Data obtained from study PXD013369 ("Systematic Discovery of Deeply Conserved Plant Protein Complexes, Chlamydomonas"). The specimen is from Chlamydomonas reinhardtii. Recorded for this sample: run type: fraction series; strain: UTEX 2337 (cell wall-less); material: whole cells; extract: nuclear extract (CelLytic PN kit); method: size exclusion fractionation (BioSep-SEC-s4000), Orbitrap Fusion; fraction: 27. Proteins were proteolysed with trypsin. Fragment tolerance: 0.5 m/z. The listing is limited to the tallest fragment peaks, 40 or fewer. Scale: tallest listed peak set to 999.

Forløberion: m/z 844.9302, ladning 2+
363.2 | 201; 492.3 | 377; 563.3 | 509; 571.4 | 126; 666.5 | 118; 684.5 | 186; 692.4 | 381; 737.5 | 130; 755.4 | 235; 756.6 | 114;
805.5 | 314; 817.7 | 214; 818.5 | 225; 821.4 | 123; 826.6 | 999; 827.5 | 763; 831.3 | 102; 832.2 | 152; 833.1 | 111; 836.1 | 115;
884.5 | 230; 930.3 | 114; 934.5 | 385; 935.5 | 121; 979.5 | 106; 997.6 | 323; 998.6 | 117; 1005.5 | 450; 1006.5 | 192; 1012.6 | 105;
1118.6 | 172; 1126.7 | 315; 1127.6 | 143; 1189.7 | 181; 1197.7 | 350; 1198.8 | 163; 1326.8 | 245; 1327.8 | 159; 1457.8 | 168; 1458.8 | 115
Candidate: DVLTAALAELEAEMGR
Chance of being right: 0.99
Mass error: +0.5 ppm
Bonds covered: 10 of 15
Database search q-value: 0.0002
Source protein: GrpE protein homolog (CGE1, Q945T1)
Location: 76-91
Assignments: 363.2: y3 | 492.3: y4 | 563.3: y5 | 571.4: b6 | 666.5: b7-18 | 684.5: b7 | 692.4: y6 | 737.5: b8-18 | 755.4: b8 | 756.6: b8 isotope | 805.5: y7 | 836.1: parent-18^2 | 884.5: b9 | 934.5: y8 | 935.5: y8 isotope | 979.5: b10-18 | 997.6: b10 | 998.6: b10 isotope | 1005.5: y9 | 1006.5: y9 isotope | 1118.6: y10 | 1126.7: b11 | 1127.6: b11 isotope | 1189.7: y11 | 1197.7: b12 | 1198.8: b12 isotope | 1326.8: b13 | 1327.8: b13 isotope | 1457.8: b14 | 1458.8: b14 isotope